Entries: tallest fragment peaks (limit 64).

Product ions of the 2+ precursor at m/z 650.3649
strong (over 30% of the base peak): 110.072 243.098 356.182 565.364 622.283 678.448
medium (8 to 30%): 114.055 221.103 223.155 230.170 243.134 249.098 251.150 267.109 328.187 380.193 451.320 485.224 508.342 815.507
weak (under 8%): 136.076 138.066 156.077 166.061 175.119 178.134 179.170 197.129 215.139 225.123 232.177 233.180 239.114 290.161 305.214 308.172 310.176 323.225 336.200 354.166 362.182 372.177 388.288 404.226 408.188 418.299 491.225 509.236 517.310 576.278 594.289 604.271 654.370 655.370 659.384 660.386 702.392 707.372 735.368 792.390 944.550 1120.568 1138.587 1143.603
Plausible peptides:
* [+42.0106]-AELEHLGGK[+304.2071] (prob. 0.99)
Mods: acetylation on the N-terminus and a TMTpro tag on K9; Mass error: -0.2 ppm; Matched intensity: 87%; Species: Homo sapiens; Observed mass: 1298.715 Da
Ion assignments:
m/z 110.072: imm H
m/z 114.055: b1
m/z 215.139: EL-CO internal
m/z 223.155: HL-CO internal
m/z 225.123: EL-H2O internal
m/z 239.114: EH-CO internal
m/z 243.098: b2
m/z 243.134: EL internal
m/z 249.098: EH-H2O internal
m/z 251.150: HL internal
m/z 267.109: EH internal
m/z 305.214: whole tag
m/z 308.172: HLG internal
m/z 328.187: a3
m/z 354.166: ELE-H2O internal
m/z 356.182: b3
m/z 362.182: LEH-H2O internal
m/z 372.177: ELE internal
m/z 380.193: LEH internal
m/z 451.320: y1
m/z 485.224: b4
m/z 508.342: y2
m/z 509.236: ELEH internal
m/z 565.364: y3
m/z 594.289: a5
m/z 604.271: b5-H2O
m/z 622.283: b5
m/z 678.448: y4
m/z 707.372: a6
m/z 735.368: b6
m/z 792.390: b7
m/z 815.507: y5
m/z 944.550: y6

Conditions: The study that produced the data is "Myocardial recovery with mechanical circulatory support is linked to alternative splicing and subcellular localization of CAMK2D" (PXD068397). Sample species: Homo sapiens. The proteins had been digested by trypsin. The instrument was Q Exactive HF-X. Fragment m/z values are singly charged equivalents where a charge could be assigned, and as recorded otherwise.